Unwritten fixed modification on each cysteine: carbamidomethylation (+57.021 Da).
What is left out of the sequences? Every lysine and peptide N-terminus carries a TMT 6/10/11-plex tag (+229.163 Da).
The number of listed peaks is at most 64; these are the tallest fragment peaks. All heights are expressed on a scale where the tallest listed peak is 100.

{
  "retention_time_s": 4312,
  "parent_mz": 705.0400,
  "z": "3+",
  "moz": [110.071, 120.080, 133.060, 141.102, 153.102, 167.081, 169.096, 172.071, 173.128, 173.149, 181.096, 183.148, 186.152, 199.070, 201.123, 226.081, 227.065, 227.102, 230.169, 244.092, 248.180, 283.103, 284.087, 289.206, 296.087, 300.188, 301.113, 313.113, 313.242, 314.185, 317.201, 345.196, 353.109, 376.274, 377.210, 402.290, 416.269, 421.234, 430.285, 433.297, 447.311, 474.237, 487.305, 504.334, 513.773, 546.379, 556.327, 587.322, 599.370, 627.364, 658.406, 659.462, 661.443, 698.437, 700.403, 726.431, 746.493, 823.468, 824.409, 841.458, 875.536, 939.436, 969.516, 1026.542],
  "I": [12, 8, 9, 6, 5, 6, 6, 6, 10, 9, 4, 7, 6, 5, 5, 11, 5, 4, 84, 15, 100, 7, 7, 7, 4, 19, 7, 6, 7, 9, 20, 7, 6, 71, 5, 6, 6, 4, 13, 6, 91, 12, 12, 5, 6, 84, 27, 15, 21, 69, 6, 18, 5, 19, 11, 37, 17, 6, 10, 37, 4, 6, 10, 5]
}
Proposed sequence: SIGS(+79.97)AVDQGNESIVAK [0.90]
Modified residues: phosphorylation on S4
Precursor mass error: +5.3 ppm
Share of listed intensity explained: 64%
Organism: Homo sapiens
Order not shown by the fragments: S4-V6, Q8-N10
Assigned peaks:
376.274 y1
447.311 y2
546.379 y3
659.462 y4
746.493 y5
875.536 y6
317.201 b1
430.285 b2
487.305 b3
824.409 b6
939.436 b7
556.327 b4-98
627.364 b5-98
726.431 b6-98
841.458 b7-98
969.516 b8-98
1026.542 b9-98
289.206 a1
402.290 a2
172.071 internal GN
173.128 internal SI-28
201.123 internal SI
244.092 internal DQ
300.188 internal SIV
301.113 internal DQG
230.169 tag ion

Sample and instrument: The sample under study is from Homo sapiens. Recorded for this sample: material: biliary tract cancer cells; strain: KKU-100; time: 15 min; extract: Fe(III)-IMAC phosphopeptide enrichment. Enzymatic digestion was performed using trypsin. Spectrometer: Q Exactive.